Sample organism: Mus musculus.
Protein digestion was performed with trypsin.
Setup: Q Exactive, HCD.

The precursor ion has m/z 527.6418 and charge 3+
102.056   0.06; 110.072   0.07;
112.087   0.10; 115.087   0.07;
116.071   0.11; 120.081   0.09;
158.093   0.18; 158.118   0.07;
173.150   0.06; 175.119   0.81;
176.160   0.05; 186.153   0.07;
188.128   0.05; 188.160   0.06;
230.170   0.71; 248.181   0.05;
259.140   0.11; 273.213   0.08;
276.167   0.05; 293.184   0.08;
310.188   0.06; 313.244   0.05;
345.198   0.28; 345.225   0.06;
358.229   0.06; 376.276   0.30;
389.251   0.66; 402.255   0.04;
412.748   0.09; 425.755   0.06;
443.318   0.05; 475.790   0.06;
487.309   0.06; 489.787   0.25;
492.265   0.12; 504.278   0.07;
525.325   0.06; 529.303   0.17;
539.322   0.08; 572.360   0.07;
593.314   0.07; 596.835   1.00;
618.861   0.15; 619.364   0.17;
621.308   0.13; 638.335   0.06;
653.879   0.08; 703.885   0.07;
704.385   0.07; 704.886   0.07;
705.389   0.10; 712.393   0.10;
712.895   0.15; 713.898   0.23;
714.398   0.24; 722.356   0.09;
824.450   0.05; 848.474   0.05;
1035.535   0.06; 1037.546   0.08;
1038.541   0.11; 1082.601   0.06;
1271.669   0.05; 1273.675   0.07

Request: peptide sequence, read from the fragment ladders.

The precursor appears at m/z 527.6418 with charge 3+; its neutral mass is 1579.904 Da.

y ions read from the C-terminal end; the starting point is water plus a proton (19.018):
y1 175.119: +156.101 = R
y2 276.167: +101.048 = T
y3 389.251: +113.084 = L/I
y4 504.278: +115.027 = D
The whole peptide (MH+) lies 1076.63 above the last y ion, matching an unassigned stretch

b ladder (N-terminus first), start = proton (1.007):
b1 345.198: +344.191 = D with the terminal +229.16
b2 492.265: +147.067 = F
b3 621.308: +129.043 = E

Given the precursor mass, the b ion at 621.308 and the y ion at 504.278 break bonds that are 456.33 apart: perhaps K(+229.16) + V (order unknown)

Putting the steps together: (+229.16)-DFE<gap 456.33>DLTR. This is not a full sequence. Any L could be I.

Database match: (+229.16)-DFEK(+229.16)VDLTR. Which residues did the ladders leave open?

456.33 Da is K(+229.16)V, whose residues add up to 456.326.
Total: 1579.898 Da calculated, 1579.904 Da from the precursor.

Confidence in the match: 99%
Assignments: Imm-E = 102.06; Imm-R-NH3 = 112.09; Imm-F = 120.08; y1-NH3 = 158.09; y1 = 175.12; intact tag = 230.17; y2-NH3 = 259.14; y2 = 276.17; b1 = 345.20; y3 = 389.25; internal EK(+229.16) = 487.31; b4²⁺ = 489.79; b2 = 492.27; y4 = 504.28; b5²⁺ = 539.32; internal K(+229.16)VD = 572.36; a3 = 593.31; b6²⁺ = 596.84; y8²⁺ = 618.86; y8²⁺+i = 619.36; b3 = 621.31